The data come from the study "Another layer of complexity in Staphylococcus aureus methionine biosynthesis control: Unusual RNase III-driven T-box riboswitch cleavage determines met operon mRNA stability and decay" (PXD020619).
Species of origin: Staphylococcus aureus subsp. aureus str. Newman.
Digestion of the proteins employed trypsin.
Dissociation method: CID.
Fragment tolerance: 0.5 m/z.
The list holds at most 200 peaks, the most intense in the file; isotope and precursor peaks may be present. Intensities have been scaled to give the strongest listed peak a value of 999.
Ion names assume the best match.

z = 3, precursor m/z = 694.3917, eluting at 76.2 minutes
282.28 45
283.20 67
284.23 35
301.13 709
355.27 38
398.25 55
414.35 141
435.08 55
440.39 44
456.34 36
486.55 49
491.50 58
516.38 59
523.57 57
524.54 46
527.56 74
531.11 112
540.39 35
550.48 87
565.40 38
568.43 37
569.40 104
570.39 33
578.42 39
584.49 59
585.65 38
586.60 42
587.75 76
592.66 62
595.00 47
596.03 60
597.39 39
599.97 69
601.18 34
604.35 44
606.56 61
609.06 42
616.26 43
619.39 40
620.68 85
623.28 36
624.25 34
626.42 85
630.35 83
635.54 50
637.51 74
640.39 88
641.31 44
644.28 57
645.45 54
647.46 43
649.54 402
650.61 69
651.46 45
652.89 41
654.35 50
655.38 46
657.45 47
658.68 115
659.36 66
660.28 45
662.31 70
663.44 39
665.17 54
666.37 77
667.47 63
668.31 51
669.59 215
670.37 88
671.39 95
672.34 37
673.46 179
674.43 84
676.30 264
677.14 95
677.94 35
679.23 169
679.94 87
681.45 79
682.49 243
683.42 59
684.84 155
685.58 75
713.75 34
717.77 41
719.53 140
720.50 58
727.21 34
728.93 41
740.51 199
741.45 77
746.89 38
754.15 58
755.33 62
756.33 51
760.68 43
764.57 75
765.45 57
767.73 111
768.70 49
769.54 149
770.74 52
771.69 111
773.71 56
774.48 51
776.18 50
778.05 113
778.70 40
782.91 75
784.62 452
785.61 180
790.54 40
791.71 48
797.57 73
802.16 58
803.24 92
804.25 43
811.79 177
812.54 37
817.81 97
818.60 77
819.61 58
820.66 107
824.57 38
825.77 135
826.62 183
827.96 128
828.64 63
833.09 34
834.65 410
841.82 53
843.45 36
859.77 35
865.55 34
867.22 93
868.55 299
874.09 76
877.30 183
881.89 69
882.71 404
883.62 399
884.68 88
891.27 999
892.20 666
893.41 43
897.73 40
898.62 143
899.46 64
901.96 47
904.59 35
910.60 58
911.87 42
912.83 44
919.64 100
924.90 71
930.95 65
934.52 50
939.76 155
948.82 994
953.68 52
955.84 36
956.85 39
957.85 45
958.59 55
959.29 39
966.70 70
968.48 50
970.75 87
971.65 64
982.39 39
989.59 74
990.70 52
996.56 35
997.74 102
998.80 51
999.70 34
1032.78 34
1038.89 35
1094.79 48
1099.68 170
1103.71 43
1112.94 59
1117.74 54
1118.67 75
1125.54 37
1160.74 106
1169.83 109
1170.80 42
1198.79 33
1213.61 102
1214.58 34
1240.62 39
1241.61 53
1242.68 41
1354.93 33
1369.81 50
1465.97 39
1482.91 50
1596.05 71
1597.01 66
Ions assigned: {"301.13": "y3 +PGK", "414.35": "y4 +I", "626.42": "y6 +VI", "740.51": "y7 +N", "868.55": "y8 +K", "1198.79": "y11 +SEN", "649.54": "y12++ +V", "771.69": "y14++ +ED", "827.96": "y15++ +L", "948.82": "y17++ +LQ", "540.39": "b4", "669.59": "b5 +E", "784.62": "b6 +D", "970.75": "b8 +VS", "1099.68": "b9 +E", "550.48": "b9++", "1213.61": "b10 +N", "671.39": "b11++ +K", "778.05": "b13++ +NV", "834.65": "b14++ +I", "891.27": "b15++ +I", "719.53": "b12-H2O++", "825.77": "b14-H2O++", "939.76": "b16++ or y17-H2O++", "741.45": "y7 isotope", "785.61": "b6 isotope", "971.65": "b8 isotope", "1214.58": "b10 isotope"}
ID: [Carbamidomethyl]-KLQLEDVSENKNVIIPGK (70%) or K[Carbamidomethyl]LQLEDVSENKNVIIPGK (15%) or something else (15%)